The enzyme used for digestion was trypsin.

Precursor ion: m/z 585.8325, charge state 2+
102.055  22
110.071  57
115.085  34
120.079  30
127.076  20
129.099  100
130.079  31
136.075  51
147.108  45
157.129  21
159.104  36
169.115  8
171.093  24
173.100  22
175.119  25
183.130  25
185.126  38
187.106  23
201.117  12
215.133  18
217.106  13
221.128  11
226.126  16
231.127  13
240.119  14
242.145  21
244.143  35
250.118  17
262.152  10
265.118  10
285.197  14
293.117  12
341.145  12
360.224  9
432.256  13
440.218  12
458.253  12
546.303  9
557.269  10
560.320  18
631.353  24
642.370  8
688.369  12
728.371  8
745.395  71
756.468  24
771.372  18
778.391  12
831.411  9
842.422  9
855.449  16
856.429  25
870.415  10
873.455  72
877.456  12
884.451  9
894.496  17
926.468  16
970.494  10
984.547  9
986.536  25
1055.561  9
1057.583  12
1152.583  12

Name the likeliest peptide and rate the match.
LAIQNAQAVSR
Est. probability: 99%

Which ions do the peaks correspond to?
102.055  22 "unassigned"
110.071  57 "unassigned"
115.085  34 "unassigned"
120.079  30 "unassigned"
127.076  20 "unassigned"
129.099  100 "unassigned"
130.079  31 "unassigned"
136.075  51 "unassigned"
147.108  45 "unassigned"
157.129  21 "unassigned"
159.104  36 "unassigned"
169.115  8 "unassigned"
171.093  24 "unassigned"
173.100  22 "unassigned"
175.119  25 "y1"
183.130  25 "unassigned"
185.126  38 "b2"
187.106  23 "unassigned"
201.117  12 "unassigned"
215.133  18 "unassigned"
217.106  13 "unassigned"
221.128  11 "unassigned"
226.126  16 "unassigned"
231.127  13 "unassigned"
240.119  14 "unassigned"
242.145  21 "unassigned"
244.143  35 "y2-H2O"
250.118  17 "unassigned"
262.152  10 "y2"
265.118  10 "unassigned"
285.197  14 "unassigned"
293.117  12 "unassigned"
341.145  12 "unassigned"
360.224  9 "unassigned"
432.256  13 "y4"
440.218  12 "unassigned"
458.253  12 "unassigned"
546.303  9 "unassigned"
557.269  10 "unassigned"
560.320  18 "y5"
631.353  24 "y6"
642.370  8 "unassigned"
688.369  12 "unassigned"
728.371  8 "y7-NH3"
745.395  71 "y7"
756.468  24 "unassigned"
771.372  18 "unassigned"
778.391  12 "unassigned"
831.411  9 "unassigned"
842.422  9 "unassigned"
855.449  16 "y8-H2O"
856.429  25 "y8-NH3"
870.415  10 "unassigned"
873.455  72 "y8"
877.456  12 "unassigned"
884.451  9 "unassigned"
894.496  17 "unassigned"
926.468  16 "unassigned"
970.494  10 "unassigned"
984.547  9 "unassigned"
986.536  25 "y9"
1055.561  9 "unassigned"
1057.583  12 "y10"
1152.583  12 "unassigned"

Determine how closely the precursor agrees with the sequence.
m/z (calc) = 585.8331; error = -1.0 ppm.

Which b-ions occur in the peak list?
b2.

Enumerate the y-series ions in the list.
y1, y2, y4, y5, y6, y7, y8, y9 and y10.

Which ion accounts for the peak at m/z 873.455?
The peak at m/z 873.455 belongs to y8, i.e. the last 8 residues (QNAQAVSR), charge 1+.